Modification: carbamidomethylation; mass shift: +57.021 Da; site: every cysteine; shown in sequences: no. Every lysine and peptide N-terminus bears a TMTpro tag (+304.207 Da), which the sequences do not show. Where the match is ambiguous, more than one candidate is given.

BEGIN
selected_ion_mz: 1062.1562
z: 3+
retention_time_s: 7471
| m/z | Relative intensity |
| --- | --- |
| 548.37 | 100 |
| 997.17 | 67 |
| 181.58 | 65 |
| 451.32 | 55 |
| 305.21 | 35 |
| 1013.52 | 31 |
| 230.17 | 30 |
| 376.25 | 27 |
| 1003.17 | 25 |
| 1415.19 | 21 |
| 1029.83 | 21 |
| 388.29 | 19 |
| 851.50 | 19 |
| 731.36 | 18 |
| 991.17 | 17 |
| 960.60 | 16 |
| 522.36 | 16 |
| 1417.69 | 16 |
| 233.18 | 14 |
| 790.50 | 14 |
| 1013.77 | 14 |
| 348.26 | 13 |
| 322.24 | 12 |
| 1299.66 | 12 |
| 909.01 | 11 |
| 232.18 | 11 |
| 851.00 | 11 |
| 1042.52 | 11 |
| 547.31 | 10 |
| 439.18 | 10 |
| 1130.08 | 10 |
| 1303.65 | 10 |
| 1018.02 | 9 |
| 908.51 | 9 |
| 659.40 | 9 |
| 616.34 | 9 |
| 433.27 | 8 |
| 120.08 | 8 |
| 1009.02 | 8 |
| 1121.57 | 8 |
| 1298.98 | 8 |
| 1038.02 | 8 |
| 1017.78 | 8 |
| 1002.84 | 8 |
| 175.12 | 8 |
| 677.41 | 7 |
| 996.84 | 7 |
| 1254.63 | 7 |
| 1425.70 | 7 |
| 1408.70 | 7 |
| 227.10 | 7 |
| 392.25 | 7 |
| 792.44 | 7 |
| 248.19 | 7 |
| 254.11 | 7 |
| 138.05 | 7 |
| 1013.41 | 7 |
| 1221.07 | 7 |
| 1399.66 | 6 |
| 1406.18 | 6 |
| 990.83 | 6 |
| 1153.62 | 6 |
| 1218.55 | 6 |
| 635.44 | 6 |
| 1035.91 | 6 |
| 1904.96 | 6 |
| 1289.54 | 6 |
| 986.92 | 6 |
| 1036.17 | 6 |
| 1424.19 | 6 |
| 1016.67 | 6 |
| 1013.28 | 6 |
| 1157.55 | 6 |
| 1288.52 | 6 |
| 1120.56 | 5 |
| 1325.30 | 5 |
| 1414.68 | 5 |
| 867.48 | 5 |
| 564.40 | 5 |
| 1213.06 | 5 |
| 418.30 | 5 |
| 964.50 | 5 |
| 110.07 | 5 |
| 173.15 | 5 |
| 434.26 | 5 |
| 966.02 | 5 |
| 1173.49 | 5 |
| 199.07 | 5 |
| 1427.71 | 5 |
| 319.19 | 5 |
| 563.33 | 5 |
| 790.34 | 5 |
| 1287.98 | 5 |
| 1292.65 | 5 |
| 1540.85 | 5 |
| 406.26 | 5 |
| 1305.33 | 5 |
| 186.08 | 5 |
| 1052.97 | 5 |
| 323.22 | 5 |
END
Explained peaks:
451.32 → y_1
548.37 → y_2
677.41 → y_3
790.50 → y_4
1016.67 → y_6
851.00 → y_12++
908.51 → y_13++
966.02 → y_14++
376.25 → b_1
433.27 → b_2
547.31 → b_3
659.40 → y_3-H2O
616.34 → b_4-H3PO4
731.36 → b_5-H3PO4
1035.91 → b_16-H3PO4++
348.26 → a_1
305.21 → tag ion
851.50 → y_12++ isotope
909.01 → y_13++ isotope
Leading candidate: AGNS[Phospho]DS[Phospho]EEDDANERVDLILEPK
Match probability: 99%
Mods: phosphorylation on S4 and phosphorylation on S6
Chemical formula: C114[13C]14H210N30[15N]4O55P2
Calculated mass: 3183.4507 Da
Precursor mass error: -1.2 ppm
Intensity explained: 31%
Bonds covered: 11 of 21
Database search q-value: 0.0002
From protein: WASH complex subunit 2 (Washc2, Q6PGL7)
Taxon: Mus musculus
Residues whose order the peaks leave open: S4-E8, A11-D16

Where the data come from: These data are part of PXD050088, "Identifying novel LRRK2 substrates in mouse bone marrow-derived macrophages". The sample under study is from Mus musculus. Sample details: material: bone marrow-derived macrophages. The proteins had been digested by trypsin. Peptides were fragmented with HCD and the spectra were recorded on Orbitrap Eclipse.